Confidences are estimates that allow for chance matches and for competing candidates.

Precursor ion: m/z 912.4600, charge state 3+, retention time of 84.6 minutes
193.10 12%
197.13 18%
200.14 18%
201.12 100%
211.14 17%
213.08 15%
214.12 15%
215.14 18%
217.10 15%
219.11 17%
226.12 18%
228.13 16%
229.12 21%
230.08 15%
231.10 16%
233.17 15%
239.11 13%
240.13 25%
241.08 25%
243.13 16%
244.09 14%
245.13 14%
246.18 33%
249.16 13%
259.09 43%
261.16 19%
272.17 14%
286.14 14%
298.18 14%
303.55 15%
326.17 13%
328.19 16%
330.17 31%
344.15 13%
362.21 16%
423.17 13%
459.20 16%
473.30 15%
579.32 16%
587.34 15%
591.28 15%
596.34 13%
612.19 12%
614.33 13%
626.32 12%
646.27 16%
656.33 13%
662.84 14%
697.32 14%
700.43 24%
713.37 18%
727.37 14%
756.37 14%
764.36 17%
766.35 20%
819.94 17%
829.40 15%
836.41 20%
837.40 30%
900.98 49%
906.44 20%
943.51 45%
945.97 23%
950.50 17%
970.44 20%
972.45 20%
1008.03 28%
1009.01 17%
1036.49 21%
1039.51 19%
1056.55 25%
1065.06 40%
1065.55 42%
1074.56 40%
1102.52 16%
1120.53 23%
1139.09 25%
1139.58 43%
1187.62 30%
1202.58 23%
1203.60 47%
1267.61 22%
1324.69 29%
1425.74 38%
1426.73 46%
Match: SLEEFN[+0.9840]DVYLVTHLMGADLNNIVK
Match confidence: 95%
Close rivals: -
Explained intensity: 42%
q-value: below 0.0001
Source protein: Mitogen-activated protein kinase 14 (MAPK14, A0ABZ3NNI7)
Protein positions: 357-380
Organism: Bos taurus
Measured neutral mass: 2734.358 Da
Order not shown by the fragments: S1-L2, Y9-V11, G16-D18, N21-I22, V23-K24
Interpreted peaks: y(2) +VK = 246.18 | y(4) +NI = 473.30 | y(5) +N = 587.34 | y(6) +L = 700.43 | y(9) +GAD = 943.51 | y(10) +M = 1074.56 | y(11) +L = 1187.62 | y(12) +H = 1324.69 | y(12)++ = 662.84 | y(13) +T = 1425.74 | y(13)++ = 713.37 | y(16)++ +YLV = 900.98 | y(17)++ +V = 950.50 | y(18)++ +D = 1008.03 | y(19)++ +N[+0.9840] = 1065.55 | y(20)++ +F = 1139.09 | y(21)++ +E = 1203.60 | b(2) +SL = 201.12 | b(3) +E = 330.17 | b(4) +E = 459.20 | y(10)-H2O = 1056.55 | b(13)-NH3++ = 766.35 | precursor-H2O+++ = 906.44 | internal GAD = 244.09 | y(13) 13C = 1426.73

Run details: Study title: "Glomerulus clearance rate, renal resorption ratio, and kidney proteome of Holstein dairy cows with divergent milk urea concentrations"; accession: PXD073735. The sample analysed here came from Bos taurus. Experimental condition: strain: German Holstein; material: kidney cortex and medulla; medium: total mixed ration, 15% crude protein. Digestion protease: trypsin. The instrument in this experiment was Q Exactive HF.